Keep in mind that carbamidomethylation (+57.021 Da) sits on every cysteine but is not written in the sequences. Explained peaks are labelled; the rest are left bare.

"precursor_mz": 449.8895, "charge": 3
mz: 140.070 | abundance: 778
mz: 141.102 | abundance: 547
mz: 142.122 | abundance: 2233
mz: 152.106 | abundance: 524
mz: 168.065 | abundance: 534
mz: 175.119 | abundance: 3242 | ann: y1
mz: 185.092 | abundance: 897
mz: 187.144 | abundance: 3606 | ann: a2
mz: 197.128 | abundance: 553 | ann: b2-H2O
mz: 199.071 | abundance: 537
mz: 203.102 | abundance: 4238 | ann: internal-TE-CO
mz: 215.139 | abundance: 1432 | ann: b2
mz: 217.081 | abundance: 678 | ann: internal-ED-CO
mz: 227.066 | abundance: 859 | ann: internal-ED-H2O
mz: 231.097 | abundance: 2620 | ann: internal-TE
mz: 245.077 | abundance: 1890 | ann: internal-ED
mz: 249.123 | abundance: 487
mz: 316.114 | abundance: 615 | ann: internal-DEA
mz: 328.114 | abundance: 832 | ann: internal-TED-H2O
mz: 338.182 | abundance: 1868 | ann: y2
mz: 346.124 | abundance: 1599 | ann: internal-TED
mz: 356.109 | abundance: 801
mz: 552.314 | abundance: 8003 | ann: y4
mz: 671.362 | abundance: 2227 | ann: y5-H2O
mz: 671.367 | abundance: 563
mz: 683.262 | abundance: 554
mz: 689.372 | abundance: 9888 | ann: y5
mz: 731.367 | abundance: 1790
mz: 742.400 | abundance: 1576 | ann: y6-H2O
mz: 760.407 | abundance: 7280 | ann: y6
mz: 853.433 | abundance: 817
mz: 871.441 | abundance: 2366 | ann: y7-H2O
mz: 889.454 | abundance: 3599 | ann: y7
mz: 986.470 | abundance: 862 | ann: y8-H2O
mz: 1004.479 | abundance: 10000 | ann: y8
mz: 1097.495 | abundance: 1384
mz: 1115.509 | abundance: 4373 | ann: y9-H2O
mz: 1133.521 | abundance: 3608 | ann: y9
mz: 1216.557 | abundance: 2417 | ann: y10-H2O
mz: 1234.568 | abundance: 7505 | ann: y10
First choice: ITEDEAHTLYR (confidence 99%)
Elemental formula: C58H90N16O21
Error: +0.0 ppm
Backbone bonds with an ion: 9 of 10
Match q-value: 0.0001
Source protein: CCHC-type domain-containing protein (CELE_F07E5.5, P91223)
Residues: 148-158
Measured neutral mass: 1346.647 Da
Stretches of unproven order: T8-L9

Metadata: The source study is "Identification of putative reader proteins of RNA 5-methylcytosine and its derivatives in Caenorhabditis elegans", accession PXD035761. The sample was sourced from Caenorhabditis elegans. Enzymatic digestion was performed using trypsin. The experiment used Q Exactive as its mass spectrometer. These are deconvoluted peaks, so an ion of higher charge, the precursor included, can appear at its 1+ m/z.